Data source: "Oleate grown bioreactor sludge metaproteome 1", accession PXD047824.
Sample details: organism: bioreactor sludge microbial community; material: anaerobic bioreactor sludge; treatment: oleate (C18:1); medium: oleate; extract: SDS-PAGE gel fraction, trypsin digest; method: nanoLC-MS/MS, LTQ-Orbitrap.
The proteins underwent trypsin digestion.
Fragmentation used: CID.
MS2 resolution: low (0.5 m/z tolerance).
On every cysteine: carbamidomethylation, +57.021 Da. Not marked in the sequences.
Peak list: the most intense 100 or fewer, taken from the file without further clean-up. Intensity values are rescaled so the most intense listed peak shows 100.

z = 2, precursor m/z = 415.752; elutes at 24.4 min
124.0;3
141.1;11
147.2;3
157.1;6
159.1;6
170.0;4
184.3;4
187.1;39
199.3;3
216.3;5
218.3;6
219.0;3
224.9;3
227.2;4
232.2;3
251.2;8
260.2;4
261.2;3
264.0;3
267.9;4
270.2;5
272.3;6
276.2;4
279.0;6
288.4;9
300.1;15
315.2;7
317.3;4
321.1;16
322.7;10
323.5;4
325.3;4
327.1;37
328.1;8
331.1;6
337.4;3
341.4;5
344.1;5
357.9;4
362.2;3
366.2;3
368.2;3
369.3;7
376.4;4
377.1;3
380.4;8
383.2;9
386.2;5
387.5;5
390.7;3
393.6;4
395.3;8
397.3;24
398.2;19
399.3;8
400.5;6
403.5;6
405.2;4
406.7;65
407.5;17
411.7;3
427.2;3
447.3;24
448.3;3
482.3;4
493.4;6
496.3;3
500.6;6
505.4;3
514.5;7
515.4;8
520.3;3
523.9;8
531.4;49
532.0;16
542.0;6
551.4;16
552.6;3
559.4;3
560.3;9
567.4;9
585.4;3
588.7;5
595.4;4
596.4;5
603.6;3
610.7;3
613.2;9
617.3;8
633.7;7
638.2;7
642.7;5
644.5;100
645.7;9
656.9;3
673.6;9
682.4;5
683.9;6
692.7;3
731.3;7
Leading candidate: GEISLLAK (95%)
Modified residues: none
Chemical formula: C37H67N9O12
Bonds covered: 3 of 7
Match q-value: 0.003
Peak annotations: 159.1 a2, 187.1 b2, 272.3 a3, 300.1 b3, 322.7 y6++, 406.7 parent-H2O++, 482.3 b5-H2O, 531.4 y5, 613.2 b6, 644.5 y6, 645.7 y6 isotope